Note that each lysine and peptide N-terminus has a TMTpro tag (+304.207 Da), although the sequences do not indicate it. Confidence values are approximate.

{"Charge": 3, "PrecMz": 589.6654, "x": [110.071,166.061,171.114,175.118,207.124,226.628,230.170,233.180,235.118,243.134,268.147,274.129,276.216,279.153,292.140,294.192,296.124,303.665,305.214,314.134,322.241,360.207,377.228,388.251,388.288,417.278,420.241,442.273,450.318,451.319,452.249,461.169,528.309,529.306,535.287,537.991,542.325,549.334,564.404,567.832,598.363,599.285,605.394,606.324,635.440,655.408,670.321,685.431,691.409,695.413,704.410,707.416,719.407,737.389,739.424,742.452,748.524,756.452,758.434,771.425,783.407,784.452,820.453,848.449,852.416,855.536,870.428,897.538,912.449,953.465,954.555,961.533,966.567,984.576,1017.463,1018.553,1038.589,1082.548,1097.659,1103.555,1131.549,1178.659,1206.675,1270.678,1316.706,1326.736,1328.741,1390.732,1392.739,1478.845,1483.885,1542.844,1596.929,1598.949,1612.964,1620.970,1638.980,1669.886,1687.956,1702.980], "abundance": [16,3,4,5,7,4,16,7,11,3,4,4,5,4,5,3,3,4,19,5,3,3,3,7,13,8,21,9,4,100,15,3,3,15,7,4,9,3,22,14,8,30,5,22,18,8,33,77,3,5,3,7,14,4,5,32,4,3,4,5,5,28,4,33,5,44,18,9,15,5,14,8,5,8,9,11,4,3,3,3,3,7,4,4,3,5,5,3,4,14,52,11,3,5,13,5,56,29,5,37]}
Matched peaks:
- y1+, 451.319
- y3+, 685.431
- y4+, 742.452
- y5+, 855.536
- y6+, 984.576
- y7+, 1097.659
- y7++, 549.334
- b1+, 452.249
- b2+, 599.285
- b3+, 670.321
- b4+, 783.407
- b5+, 912.449
- b7+, 1082.548
- y6-H2O+, 966.567
- b2-CH4SO+, 535.287
- b3-CH4SO+, 606.324
- b4-CH4SO+, 719.407
- b5-CH4SO+, 848.449
- b6-CH4SO+, 961.533
- b7-CH4SO+, 1018.553
- GPH internal, 292.140
- Imm-H, 110.071
- whole tag, 305.214
Sequence: M[+15.9949]M[+15.9949]ALELGPHK (99%)
PTMs: oxidation on M1 and oxidation on M2 | Chemical formula: C65[13C]14H133N15[15N]4O21S2 | Explained intensity: 43% | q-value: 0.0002 | Source protein: L-xylulose reductase (Dcxr, Q91X52) | Position in protein: 162-171 | Precursor neutral mass: 1765.974 Da | Residues the ladder does not order: P8-H9

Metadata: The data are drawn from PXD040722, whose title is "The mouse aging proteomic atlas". Source species: Mus musculus. Experimental condition: strain: C57BL/6J; genotype: wild type; mixed in run: ages 6, 15, 24 and 30 months. Digestion was done with trypsin. For these measurements the instrument was Orbitrap Fusion Lumos.